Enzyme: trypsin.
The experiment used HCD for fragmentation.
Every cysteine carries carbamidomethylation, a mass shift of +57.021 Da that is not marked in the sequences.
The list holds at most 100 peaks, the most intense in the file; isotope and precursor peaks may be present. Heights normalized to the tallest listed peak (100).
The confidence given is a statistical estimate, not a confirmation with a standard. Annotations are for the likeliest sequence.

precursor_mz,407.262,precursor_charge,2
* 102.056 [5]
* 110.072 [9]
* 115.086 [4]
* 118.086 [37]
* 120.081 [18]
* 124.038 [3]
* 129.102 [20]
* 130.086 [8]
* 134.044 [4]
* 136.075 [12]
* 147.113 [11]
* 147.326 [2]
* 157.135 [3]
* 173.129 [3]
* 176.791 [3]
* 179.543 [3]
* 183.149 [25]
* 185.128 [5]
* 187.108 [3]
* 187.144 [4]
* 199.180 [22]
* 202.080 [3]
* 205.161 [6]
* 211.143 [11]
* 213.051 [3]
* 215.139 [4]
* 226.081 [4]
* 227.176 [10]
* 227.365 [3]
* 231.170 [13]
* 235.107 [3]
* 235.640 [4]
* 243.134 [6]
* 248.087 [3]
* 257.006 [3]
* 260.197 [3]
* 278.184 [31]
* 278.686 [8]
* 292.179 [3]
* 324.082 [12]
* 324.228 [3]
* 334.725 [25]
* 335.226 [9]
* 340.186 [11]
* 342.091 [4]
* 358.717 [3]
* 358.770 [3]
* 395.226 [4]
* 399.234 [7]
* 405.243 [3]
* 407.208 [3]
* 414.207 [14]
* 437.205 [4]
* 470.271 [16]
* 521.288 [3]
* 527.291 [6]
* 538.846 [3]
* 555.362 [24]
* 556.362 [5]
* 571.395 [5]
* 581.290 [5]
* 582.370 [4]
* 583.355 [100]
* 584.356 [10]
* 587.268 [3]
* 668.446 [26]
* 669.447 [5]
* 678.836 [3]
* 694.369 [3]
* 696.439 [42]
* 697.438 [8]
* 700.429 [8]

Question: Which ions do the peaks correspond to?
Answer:
118.086,y1
231.170,y2
571.395,y5
700.429,y6
243.134,b2
399.234,b3
470.271,b4
235.640,b4^2
583.355,b5
292.179,b5^2
696.439,b6
215.139,a2
555.362,a5
668.446,a6
102.056,immonium E
556.362,a5 isotope
584.356,b5 isotope
669.447,a6 isotope
697.438,b6 isotope

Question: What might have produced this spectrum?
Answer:
  LERALLV, 98%